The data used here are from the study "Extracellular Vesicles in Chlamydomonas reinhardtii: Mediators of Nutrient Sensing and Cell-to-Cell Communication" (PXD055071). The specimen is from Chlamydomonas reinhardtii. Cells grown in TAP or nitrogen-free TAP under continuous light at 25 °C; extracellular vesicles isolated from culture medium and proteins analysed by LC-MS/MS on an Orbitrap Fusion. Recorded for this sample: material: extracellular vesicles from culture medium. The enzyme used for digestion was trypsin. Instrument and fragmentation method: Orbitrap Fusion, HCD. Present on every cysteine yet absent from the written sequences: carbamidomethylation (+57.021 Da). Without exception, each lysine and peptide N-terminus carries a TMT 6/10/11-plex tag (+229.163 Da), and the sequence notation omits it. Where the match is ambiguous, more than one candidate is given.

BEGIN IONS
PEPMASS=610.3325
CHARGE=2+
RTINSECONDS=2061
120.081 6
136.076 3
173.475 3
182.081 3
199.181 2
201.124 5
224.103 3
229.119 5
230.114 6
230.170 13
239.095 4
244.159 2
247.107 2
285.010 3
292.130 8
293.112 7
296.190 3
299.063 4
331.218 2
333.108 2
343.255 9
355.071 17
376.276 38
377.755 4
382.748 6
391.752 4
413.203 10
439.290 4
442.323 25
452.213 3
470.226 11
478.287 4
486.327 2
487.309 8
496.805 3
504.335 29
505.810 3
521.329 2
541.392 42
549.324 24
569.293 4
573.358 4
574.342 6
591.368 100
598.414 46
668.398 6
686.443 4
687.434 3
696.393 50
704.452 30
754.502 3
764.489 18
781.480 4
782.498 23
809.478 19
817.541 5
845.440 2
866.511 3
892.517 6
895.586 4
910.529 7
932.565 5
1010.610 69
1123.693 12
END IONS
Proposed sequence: TFAFLTQY
Certainty: 99%
Molecular formula: C57[13C]4H87N10[15N]O15
Monoisotopic mass: 1218.6488 Da
Mass error: +1.4 ppm
Cleavages seen: 7 of 7
Peptide ends: one end was not made by the enzyme
Residues whose order the peaks leave open: none
Marked peaks:
182.081,y1
331.218,b1
478.287,b2
549.324,b3
696.393,b4
809.478,b5
910.529,b6
292.130,y2-H2O
293.112,y2-NH3
892.517,b6-H2O
521.329,a3
668.398,a4
781.480,a5
120.081,imm. F
136.076,imm. Y
230.170,intact tag